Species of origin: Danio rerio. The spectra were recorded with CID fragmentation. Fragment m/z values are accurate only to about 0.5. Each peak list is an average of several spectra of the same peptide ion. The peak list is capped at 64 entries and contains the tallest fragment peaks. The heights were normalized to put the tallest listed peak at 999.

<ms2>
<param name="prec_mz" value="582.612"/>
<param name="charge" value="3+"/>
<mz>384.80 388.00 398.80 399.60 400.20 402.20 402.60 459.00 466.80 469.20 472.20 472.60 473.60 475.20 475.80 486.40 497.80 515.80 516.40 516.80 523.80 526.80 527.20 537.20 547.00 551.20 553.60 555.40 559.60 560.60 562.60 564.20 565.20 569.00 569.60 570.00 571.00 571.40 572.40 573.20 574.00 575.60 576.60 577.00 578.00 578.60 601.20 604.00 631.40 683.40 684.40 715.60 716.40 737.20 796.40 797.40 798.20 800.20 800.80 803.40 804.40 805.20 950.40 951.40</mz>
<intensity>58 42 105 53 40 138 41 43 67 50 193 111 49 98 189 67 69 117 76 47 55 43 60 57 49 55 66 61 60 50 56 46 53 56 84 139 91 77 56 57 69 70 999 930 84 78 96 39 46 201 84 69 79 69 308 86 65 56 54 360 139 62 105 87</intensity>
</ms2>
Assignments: 576.60 [p-H2O³⁺] | 803.40 [y7] | 796.40 [b7] | 683.40 [b6] | 472.20 [b8²⁺] | 475.80 [y8²⁺] | 804.40 [y7+i] | 402.20 [y7²⁺] | 515.80 [b9²⁺] | 398.80 [b7²⁺] | 950.40 [y8] | 601.20 [y5] | 797.40 [b7+i] | 684.40 [b6+i] | 716.40 [y6] | 486.40 [y4]
Peptide matches:
1. IPDDQNLFSDDPLEK	99%
PTMs: none | Bond coverage: 6 of 14